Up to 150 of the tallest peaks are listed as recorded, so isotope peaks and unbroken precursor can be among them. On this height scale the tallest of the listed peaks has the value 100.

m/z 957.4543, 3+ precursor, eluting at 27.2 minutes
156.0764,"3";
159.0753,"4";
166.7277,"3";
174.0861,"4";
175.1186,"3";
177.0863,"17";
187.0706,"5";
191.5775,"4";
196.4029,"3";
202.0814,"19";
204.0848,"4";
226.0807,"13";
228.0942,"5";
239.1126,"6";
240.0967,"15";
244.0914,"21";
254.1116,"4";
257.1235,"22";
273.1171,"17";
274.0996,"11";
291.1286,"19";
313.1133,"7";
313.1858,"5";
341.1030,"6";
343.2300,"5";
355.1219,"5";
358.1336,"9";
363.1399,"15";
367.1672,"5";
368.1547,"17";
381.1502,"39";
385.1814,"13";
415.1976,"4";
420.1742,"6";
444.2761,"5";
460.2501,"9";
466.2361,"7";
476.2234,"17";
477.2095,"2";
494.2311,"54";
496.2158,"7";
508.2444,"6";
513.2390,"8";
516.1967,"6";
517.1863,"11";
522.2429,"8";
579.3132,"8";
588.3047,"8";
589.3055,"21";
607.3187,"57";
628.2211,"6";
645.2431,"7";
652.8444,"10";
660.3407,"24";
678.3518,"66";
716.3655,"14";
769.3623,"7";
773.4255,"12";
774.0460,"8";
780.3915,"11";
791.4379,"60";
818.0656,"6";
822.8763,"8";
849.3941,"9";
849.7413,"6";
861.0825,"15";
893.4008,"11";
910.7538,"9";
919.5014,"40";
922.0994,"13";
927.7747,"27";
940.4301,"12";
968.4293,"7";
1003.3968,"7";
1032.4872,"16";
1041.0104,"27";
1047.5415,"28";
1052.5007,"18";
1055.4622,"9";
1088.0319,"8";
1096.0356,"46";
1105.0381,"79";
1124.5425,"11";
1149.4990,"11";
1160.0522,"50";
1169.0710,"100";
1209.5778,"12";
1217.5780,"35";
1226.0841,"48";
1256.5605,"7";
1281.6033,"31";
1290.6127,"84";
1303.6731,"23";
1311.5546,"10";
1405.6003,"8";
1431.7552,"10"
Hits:
* ENHLLALQQQQQQQQHQQQNENSA: 0.99
Chemical formula: C116H184N42O44 | Calculated monoisotopic mass: 2869.3452 Da | Intensity explained: 78% | Observed mass: 2869.341 Da | Order not fixed by the main ion series: E1-N2, H16-Q17, S23-A24
Labelled peaks:
1169.0710: b19++
1290.6127: b21++
1105.0381: b18++
678.3518: b6
791.4379: b7
607.3187: b5
494.2311: b4
1160.0522: b19-H2O++
1226.0841: b20++
1096.0356: b18-H2O++
919.5014: b8
381.1502: b3
1217.5780: b20-NH3++
1281.6033: b21-H2O++
1047.5415: b9
1041.0104: b17++
660.3407: b6-H2O
1303.6731: b11
257.1235: int(QQ)
589.3055: b5-H2O
244.0914: b2
202.0814: int(NS)
291.1286: y3
476.2234: b4-H2O
273.1171: y3-H2O
177.0863: y2
1032.4872: b17-NH3++
363.1399: b3-H2O
716.3655: b12++
226.0807: b2-H2O
385.1814: int(QQQ)
773.4255: b7-H2O
517.1863: y5-NH3
780.3915: b13++
274.0996: y3-NH3
1311.5546: y11
460.2501: b8++
1055.4622: y9
358.1336: int(NEN)
513.2390: int(QQQQ)
579.3132: b10-H2O++
522.2429: int(QQQH)
588.3047: b10++
645.2431: y6-NH3
466.2361: a4
420.1742: y4
516.1967: y5-H2O
239.1126: b4-NH3++
313.1858: int(ALQ)
174.0861: int(NS-CO)
159.0753: y2-H2O
477.2095: b4-NH3

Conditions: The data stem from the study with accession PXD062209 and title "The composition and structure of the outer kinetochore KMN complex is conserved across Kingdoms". Sampled organism(s): Arabidopsis thaliana. Affinity purification coupled to mass spectrometry in Arabidopsis cell suspension cultures was used to define the composition of the outer kinetochore KMN complex in plants. DSN1, CSM1 (N- and C-terminal GSrhino fusions) and KNL1 (N-terminal fusion) served as baits, each purified in triplicate. Interactors were filtered against a large control AP-MS dataset of non-related baits. The sample: material: cell suspension culture; extract: GSrhino affinity purification, on-bead digest. Digestion: trypsin. Measurements were performed with Q Exactive as the instrument.